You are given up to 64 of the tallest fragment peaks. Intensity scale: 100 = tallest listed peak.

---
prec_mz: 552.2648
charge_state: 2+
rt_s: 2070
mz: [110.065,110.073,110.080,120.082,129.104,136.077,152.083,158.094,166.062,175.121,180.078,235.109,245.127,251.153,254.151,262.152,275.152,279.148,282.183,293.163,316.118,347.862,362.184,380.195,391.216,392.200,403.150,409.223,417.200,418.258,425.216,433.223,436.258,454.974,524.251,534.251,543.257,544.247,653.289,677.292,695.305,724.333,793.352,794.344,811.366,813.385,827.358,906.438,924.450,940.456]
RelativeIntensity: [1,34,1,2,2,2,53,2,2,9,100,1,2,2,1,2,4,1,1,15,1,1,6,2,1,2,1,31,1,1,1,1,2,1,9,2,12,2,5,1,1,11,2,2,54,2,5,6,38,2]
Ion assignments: 175.121 = y1 +R, 262.152 = y2 +S, 409.223 = y3 +F, 524.251 = y4 +D, 653.289 = y5 +E, 724.333 = y6 +A, 811.366 = y7 +S, 924.450 = y8 +L, 180.078 = b1 +(ac)-H, 293.163 = b2 +L, 380.195 = b3 +S, 695.305 = b6 +AED, 158.094 = y1-NH3, 245.127 = y2-NH3, 391.216 = y3-H2O, 392.200 = y3-NH3, 793.352 = y7-H2O, 794.344 = y7-NH3, 906.438 = y8-H2O, 275.152 = b2-H2O, 362.184 = b3-H2O, 433.223 = b4-H2O, 677.292 = b6-H2O, 152.083 = a1, 543.257 = precursor-H2O^2+, 235.109 = FS internal, 316.118 = AED internal, 403.150 = SAED internal, 110.073 = immonium H, 120.082 = immonium F
Rank 1: (ac)-HLSAEDFSR
Estimated confidence: very strong, 99%
Modifications: acetylation on the N-terminus
Molecular formula: C47H70N14O17
Theoretical neutral mass: 1102.5043 Da
Backbone bonds with an ion: 8 of 8
Protein: Dematin (DMTN, Q08495)
Protein positions: 370-378
Protein's organism: Homo sapiens
Precursor neutral mass: 1102.515 Da
Order taken from the database: none

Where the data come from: organism=Homo sapiens. The protease here was trypsin. Fragmented by HCD.